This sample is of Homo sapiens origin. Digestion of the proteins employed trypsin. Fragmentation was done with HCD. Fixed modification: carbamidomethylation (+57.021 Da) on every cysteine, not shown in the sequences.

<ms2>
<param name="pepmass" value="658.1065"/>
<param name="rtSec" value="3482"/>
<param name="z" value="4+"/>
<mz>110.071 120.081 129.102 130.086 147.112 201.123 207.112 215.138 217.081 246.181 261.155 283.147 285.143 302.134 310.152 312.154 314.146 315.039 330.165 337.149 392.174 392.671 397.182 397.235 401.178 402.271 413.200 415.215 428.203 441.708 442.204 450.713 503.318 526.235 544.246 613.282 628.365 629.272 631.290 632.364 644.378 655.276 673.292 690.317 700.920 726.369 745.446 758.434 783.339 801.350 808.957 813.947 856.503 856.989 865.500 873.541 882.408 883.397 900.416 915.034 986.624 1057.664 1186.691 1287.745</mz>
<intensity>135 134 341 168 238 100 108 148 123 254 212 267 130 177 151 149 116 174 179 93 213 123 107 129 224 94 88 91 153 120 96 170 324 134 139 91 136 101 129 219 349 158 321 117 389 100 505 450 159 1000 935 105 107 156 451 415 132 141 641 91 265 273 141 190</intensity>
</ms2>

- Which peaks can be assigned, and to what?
  y1 at 147.112, y2 at 246.181, y4 at 402.271, y5 at 503.318, y6 at 632.364, y7 at 745.446, y8 at 873.541, y9 at 986.624, y10 at 1057.664, y11 at 1186.691, y12 at 1287.745, y12++ at 644.378, y13++ at 700.920, y14++ at 758.434, y15++ at 808.957, y16++ at 865.500, y17++ at 915.034, b3 at 310.152, b4 at 397.182, b5 at 544.246, b6 at 673.292, b6++ at 337.149, b7 at 801.350, b7++ at 401.178, b8 at 900.416, b8++ at 450.713, y1-H2O at 129.102, y1-NH3 at 130.086, y16-NH3++ at 856.989, b5-H2O at 526.235, b6-H2O at 655.276, b7-H2O at 783.339, b7-H2O++ at 392.174, b8-H2O at 882.408, b8-NH3 at 883.397, b8-H2O++ at 441.708, b8-NH3++ at 442.204, LT internal at 215.138, TD internal at 217.081, TEA internal at 302.134, LTD-H2O internal at 312.154, LTD internal at 330.165, ITEA internal at 415.215, Imm-H at 110.071, Imm-F at 120.081

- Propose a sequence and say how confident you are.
  TAHSFEQVLTDITEAIKLETGVVK
Probability correct: 0.99
Lower-ranked matches: -

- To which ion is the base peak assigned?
  m/z: 801.350 | Ion: b7 | Description: the first 7 residues (TAHSFEQ), charge 1+

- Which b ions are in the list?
  b3, b4, b5, b6, b7 and b8.

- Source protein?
  Neuronal migration protein doublecortin (DCX, O43602), residues 203 to 226.

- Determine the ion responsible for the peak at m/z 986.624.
  The annotation at m/z 986.624 is y9, which stands for the last 9 residues (IKLETGVVK), charge 1+.